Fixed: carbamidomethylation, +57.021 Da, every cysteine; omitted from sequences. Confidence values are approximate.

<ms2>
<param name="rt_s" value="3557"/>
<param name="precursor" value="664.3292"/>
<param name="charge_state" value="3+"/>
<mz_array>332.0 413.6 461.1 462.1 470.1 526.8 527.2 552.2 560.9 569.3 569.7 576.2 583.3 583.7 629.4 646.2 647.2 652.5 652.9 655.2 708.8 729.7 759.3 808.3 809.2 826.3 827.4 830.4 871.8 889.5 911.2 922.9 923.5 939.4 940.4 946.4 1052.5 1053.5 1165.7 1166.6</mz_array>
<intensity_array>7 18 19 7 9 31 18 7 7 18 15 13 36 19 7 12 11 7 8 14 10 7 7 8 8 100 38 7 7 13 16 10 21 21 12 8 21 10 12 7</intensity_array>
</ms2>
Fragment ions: y7 (826.3) | y7 isotope (827.4) | b10^2 (583.3) | b9^2 (526.8) | b9 (1052.5) | y8 (939.4) | y5 (576.2) | b8 (889.5) | b10 (1165.7) | y6-NH3 (646.2) | y8 isotope (940.4) | b9 isotope (1053.5) | b16^2 or y16-H2O^2 (922.9) | b12^2 (708.8) | y8^2 (470.1) | y7-H2O (808.3) | b14^2 (830.4) | b10 isotope (1166.6) | y9^2 (552.2)
Peptide call: KVAEAYLNYLYSDEGQK
Estimated probability: 0.90
Modifications: none
Formula: C90H135N21O30
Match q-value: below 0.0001

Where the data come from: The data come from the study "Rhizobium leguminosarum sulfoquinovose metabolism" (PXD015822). The sample comes from Rhizobium cf. leguminosarum. Whole-cell lysates in SDS buffer, acetone precipitation, urea/thiourea resuspension, TCEP reduction, chloroacetamide alkylation, overnight trypsin digestion, C18 StageTip cleanup; label-free DDA on LTQ Orbitrap Elite. Experimental condition: material: whole cell lysate; treatment: sulfoquinovose. enzyme=trypsin. These are CID spectra acquired on LTQ Orbitrap Elite. The fragment scans are low resolution (about ±0.5 m/z).